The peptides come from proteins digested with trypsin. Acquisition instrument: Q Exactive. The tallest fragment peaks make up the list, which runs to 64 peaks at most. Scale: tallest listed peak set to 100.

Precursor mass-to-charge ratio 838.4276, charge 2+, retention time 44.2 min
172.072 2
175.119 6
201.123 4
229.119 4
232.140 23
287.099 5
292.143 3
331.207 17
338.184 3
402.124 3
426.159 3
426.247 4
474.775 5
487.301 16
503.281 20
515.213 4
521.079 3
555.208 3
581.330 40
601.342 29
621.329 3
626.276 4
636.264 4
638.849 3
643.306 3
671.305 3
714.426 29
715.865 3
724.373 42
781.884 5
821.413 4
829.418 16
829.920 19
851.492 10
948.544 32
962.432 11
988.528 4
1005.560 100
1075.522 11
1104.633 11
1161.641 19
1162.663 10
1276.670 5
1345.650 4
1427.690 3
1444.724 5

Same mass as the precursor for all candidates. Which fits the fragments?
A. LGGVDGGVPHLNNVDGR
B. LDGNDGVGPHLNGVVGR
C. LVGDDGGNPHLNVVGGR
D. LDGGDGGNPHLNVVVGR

The answer is B, LDGNDGVGPHLNGVVGR. b and y ions matched in the spectrum: 4 for A, 26 for B, 13 for C and 12 for D.

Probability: 99%
Peak identities:
* 172.072 = int GN
* 175.119 = y1
* 201.123 = a2
* 229.119 = b2
* 232.140 = y2
* 287.099 = int DGN
* 292.143 = int GPH
* 331.207 = y3
* 402.124 = int DGND
* 426.247 = y8^2+
* 474.775 = y9^2+
* 487.301 = y5
* 503.281 = y10^2+
* 515.213 = b5
* 555.208 = b6-NH3
* 581.330 = y12^2+
* 601.342 = y6
* 638.849 = y13^2+
* 643.306 = a7
* 671.305 = b7
* 714.426 = y7
* 715.865 = y15-NH3^2+
* 724.373 = y15^2+
* 781.884 = y16^2+
* 829.418 = precursor-H2O^2+
* 829.920 = precursor-NH3^2+
* 851.492 = y8
* 948.544 = y9
* 962.432 = b10
* 988.528 = y10-NH3
* 1005.560 = y10
* 1075.522 = b11
* 1104.633 = y11
* 1161.641 = y12
* 1276.670 = y13
* 1345.650 = b14
* 1427.690 = b15-NH3
* 1444.724 = b15